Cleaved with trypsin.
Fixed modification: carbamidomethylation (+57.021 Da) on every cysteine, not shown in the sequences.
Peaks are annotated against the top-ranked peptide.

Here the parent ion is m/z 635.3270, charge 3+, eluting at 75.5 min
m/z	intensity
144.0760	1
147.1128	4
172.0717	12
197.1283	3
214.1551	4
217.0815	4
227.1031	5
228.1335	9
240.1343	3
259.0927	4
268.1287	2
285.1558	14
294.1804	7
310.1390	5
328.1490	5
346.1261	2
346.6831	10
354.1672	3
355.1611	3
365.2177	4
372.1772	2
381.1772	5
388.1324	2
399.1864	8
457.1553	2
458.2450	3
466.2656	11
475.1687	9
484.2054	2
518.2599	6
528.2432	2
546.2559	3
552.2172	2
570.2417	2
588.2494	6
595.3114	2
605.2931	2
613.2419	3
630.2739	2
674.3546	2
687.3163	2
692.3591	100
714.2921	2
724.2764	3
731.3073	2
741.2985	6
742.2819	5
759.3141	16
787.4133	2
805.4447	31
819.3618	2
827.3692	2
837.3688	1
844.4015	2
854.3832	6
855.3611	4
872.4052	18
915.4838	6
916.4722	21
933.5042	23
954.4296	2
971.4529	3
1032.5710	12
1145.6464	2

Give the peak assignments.
| m/z | ion |
|---|---|
| 147.1128 | y1 +K |
| 294.1804 | y2 +F |
| 365.2177 | y3 +A |
| 466.2656 | y4 +T |
| 595.3114 | y5 +E |
| 692.3591 | y6 +P |
| 346.6831 | y6^2 |
| 805.4447 | y7 +L |
| 933.5042 | y8 +Q |
| 1032.5710 | y9 +V |
| 1145.6464 | y10 +L |
| 172.0717 | b2 +NG |
| 285.1558 | b3 +I |
| 630.2739 | b6 +SEE |
| 759.3141 | b7 +E |
| 872.4052 | b8 +L |
| 674.3546 | y6-H2O |
| 915.4838 | y8-H2O |
| 916.4722 | y8-NH3 |
| 458.2450 | y8-H2O^2 |
| 268.1287 | b3-NH3 |
| 355.1611 | b4-NH3 |
| 484.2054 | b5-NH3 |
| 613.2419 | b6-NH3 |
| 741.2985 | b7-H2O |
| 742.2819 | b7-NH3 |
| 854.3832 | b8-H2O |
| 144.0760 | a2 |
| 844.4015 | a8 |
| 217.0815 | int(SE) |
| 227.1031 | int(PE) |
| 228.1335 | int(VQ) |
| 259.0927 | int(EE) |
| 310.1390 | int(PET-H2O) |
| 328.1490 | int(PET) |
| 346.1261 | int(SEE) |
| 354.1672 | int(EEL-H2O) |
| 372.1772 | int(EEL) |
| 388.1324 | int(EEE) |
| 399.1864 | int(PETA) |
| 475.1687 | int(SEEE) |
| 546.2559 | int(PETAF) |

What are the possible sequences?
NGISEEELVQLPETAFK (prob. 0.99)

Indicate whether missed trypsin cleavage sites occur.
Zero.